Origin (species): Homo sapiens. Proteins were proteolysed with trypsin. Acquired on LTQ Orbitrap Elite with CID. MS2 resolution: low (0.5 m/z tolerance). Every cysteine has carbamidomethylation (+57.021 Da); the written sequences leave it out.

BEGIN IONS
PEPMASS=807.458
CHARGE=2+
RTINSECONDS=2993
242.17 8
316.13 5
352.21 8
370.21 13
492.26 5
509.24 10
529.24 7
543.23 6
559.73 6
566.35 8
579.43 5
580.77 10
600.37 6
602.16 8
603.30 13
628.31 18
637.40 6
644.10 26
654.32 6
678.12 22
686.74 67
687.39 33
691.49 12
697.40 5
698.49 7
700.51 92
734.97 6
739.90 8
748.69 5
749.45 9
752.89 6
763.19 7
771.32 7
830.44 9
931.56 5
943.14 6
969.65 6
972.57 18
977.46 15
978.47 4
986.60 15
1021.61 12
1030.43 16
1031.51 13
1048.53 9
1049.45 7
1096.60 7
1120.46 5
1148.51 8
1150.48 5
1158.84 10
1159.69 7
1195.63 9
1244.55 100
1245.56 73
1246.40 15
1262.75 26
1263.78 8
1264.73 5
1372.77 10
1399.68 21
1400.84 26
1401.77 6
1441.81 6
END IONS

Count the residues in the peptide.
14 residues.

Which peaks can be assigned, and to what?
y(5) = 628.31; y(7) = 830.44; y(8) = 977.46; y(9) = 1048.53; y(11) = 1244.55; y(12) = 1372.77; y(12)++ = 686.74; b(2) = 242.17; b(3) = 370.21; b(5) = 566.35; b(6) = 637.40; b(9) = 986.60; b(11) = 1262.75; b(12) = 1399.68; b(12)++ = 700.51; y(9)-H2O = 1030.43; y(12)-H2O++ = 678.12; b(9)-NH3 = 969.65; y(8) 13C = 978.47; y(9)-H2O 13C = 1031.51; y(11) 13C = 1245.56; b(11) 13C = 1263.78

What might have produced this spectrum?
- LKKPVAFSDYIHPV (confident)

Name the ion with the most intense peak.
That's y(11) at m/z 1244.55, in other words the last 11 residues (PVAFSDYIHPV), charge 1+.

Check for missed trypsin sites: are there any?
Total missed: 1 (after K2).

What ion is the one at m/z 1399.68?
For m/z 1399.68, the assignment is b(12): the first 12 residues (LKKPVAFSDYIH), charge 1+.